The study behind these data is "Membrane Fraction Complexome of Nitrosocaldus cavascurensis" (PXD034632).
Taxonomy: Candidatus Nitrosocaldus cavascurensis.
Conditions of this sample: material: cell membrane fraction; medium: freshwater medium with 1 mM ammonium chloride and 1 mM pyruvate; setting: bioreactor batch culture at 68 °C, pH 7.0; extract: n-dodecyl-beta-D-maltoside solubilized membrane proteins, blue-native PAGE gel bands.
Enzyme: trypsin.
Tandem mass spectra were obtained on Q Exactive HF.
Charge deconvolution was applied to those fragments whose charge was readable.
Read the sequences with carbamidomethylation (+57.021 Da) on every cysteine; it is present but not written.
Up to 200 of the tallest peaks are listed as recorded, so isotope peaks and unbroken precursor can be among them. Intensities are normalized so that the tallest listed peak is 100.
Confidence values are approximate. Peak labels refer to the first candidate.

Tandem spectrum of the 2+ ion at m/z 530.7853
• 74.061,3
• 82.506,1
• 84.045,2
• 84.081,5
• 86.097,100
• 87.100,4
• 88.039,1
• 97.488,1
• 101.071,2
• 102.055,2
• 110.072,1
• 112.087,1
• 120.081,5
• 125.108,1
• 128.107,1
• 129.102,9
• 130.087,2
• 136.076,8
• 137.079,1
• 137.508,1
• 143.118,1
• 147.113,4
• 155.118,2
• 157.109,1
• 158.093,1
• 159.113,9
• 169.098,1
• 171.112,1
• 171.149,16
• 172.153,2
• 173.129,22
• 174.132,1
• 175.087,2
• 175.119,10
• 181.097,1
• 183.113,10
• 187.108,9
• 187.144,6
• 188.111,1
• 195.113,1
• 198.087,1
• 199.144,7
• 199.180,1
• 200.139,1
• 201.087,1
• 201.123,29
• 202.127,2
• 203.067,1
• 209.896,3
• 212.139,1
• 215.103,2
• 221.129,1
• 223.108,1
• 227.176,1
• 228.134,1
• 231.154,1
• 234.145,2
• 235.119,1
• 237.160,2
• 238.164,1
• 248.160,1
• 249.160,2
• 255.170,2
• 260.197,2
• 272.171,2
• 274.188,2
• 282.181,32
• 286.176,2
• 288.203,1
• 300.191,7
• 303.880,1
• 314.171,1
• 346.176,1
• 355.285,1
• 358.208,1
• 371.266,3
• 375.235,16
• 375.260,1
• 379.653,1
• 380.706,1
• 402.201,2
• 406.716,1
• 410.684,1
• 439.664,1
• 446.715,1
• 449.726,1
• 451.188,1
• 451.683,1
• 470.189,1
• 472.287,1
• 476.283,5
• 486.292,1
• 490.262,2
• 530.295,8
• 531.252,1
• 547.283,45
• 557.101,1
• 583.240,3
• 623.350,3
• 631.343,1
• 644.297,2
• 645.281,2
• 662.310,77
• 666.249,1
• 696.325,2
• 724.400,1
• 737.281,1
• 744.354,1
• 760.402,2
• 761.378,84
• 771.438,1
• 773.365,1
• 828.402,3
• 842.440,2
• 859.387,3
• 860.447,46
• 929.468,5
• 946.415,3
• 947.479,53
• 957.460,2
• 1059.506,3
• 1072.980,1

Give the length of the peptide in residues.
The peptide has 10 residues.

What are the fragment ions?
175.12 y1 +R, 274.19 y2 +V, 375.24 y3 +T, 490.26 y4 +D, 547.28 y5 +G, 662.31 y6 +D, 761.38 y7 +V, 860.45 y8 +V, 947.48 y9 +S, 201.12 b2 +IS, 300.19 b3 +V, 157.11 y1-18, 158.09 y1-17, 358.21 y3-17, 644.30 y6-18, 645.28 y6-17, 744.35 y7-17, 842.44 y8-18, 929.47 y9-18, 183.11 b2-18, 282.18 b3-18, 173.13 a2, 159.11 int(SV-28), 169.10 int(SV-18), 171.15 int(VV-28), 187.11 int(SV), 199.14 int(VV), 215.10 int(VD), 286.18 int(SVV), 314.17 int(VVD), 74.06 immonium T, 86.10 immonium L/I, 88.04 immonium D, 112.09 immonium R-17, 87.10 immonium L/I isotope, 172.15 int(VV-28) isotope, 174.13 a2 isotope, 188.11 int(SV) isotope, 202.13 b2 isotope

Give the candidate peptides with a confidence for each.
ISVVDGDTVR
ID confidence: confident, 99%

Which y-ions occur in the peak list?
y1, y2, y3, y4, y5, y6, y7, y8 and y9.

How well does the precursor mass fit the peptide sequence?
The m/z should be 530.7853 in theory, so the error is 0.0 ppm.

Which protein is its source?
Putative nuclease (NCAV_1438, A0A2K5ASM1), residues 69 to 78.

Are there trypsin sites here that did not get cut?
No, none.